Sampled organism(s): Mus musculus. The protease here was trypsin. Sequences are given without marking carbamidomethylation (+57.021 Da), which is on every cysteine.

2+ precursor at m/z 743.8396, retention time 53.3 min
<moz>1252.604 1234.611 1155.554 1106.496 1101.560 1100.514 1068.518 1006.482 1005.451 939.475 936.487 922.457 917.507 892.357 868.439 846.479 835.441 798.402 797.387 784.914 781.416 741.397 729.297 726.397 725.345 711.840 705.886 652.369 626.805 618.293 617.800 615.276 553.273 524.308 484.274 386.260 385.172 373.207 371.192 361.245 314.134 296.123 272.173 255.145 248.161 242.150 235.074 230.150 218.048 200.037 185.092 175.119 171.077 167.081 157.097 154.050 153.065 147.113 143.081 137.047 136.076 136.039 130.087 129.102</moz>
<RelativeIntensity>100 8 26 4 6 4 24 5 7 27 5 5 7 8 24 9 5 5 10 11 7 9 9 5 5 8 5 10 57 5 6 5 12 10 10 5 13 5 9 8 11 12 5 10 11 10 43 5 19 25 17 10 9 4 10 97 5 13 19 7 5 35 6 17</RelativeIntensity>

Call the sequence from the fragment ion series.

With a charge of 2+, the precursor at m/z 743.8396 amounts to 1485.665 Da as a neutral molecule.

Reading the y ions from the C-terminus, with water plus a proton (19.018) as the start:
y1 147.113: +128.095 = K
y2 248.161: +101.048 = T
y3 361.245: +113.084 = L/I
y4 524.308: +163.063 = Y
y5 652.369: +128.061 = Q
y6 781.416: +129.047 = E
y7 868.439: +87.023 = S
y8 939.475: +71.036 = A
y9 1068.518: +129.043 = E
y10 1155.554: +87.036 = S
y11 1252.604: +97.050 = P
What is left from the last y ion to MH+: 234.07 = a gap (could be M(+15.99) + S, in either order)

Putting the steps together: [gap 234.07]PSEASEQYLTK. This is not a full sequence. L stands for leucine or isoleucine, which have the same mass.

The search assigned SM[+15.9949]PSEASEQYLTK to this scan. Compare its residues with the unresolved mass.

SM[+15.9949] accounts for the 234.07 gap (calc. 234.067).
The peptide's calculated mass is 1485.666 Da.

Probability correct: 0.99
Fragment ions:
| m/z | ion |
|---|---|
| 147.113 | y_1 |
| 248.161 | y_2 |
| 361.245 | y_3 |
| 524.308 | y_4 |
| 652.369 | y_5 |
| 781.416 | y_6 |
| 868.439 | y_7 |
| 939.475 | y_8 |
| 1068.518 | y_9 |
| 1155.554 | y_10 |
| 1252.604 | y_11 |
| 626.805 | y_11++ |
| 235.074 | b_2 |
| 129.102 | y_1-H2O |
| 130.087 | y_1-NH3 |
| 230.150 | y_2-H2O |
| 922.457 | y_8-NH3 |
| 617.800 | y_11-H2O++ |
| 618.293 | y_11-NH3++ |
| 171.077 | b_2-CH4SO |
| 711.840 | precursor-CH4SO++ |
| 157.097 | PS-CO internal |
| 167.081 | PS-H2O internal |
| 185.092 | PS internal |
| 296.123 | PSE-H2O internal |
| 314.134 | PSE internal |
| 385.172 | PSEA internal |
| 136.076 | Imm-Y |